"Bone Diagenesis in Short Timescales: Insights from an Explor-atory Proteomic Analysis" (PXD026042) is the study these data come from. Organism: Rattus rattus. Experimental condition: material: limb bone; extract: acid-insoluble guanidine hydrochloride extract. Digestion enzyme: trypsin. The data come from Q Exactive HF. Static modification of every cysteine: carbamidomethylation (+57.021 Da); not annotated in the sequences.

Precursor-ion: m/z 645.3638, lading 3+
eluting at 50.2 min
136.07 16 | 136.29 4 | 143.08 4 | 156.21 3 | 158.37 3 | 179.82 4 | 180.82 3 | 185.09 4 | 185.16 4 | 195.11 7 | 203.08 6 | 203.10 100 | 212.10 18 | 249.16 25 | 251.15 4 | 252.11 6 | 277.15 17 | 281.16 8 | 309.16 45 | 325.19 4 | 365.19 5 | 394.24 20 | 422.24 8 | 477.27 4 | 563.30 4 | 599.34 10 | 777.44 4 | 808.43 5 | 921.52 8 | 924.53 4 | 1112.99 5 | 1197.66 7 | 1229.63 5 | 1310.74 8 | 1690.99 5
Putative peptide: LYISKNHLVEIPPNLPS
ID confidence: good, 90%
Also possible: none found
PTMs: none
Chemical formula: C90H144N22O25
Mass error: +1.2 ppm
Bond coverage: 5 of 16
Peptide ends: one end was not made by the enzyme
Order not fixed by the main ion series: L1-Y2, I3-S4, K5-E10, P12-L15, P16-S17
Ions assigned:
203.10 y2
309.16 PPN internal
249.16 a2
212.10 PN internal
277.15 b2
136.07 Y immonium
599.34 b10 2+
1310.74 b11
422.24 IPPN internal
195.11 PP internal
1197.66 b10
252.11 NH internal
365.19 NHL internal
477.27 b4
325.19 PNL internal
251.15 HL internal
185.09 y2-H2O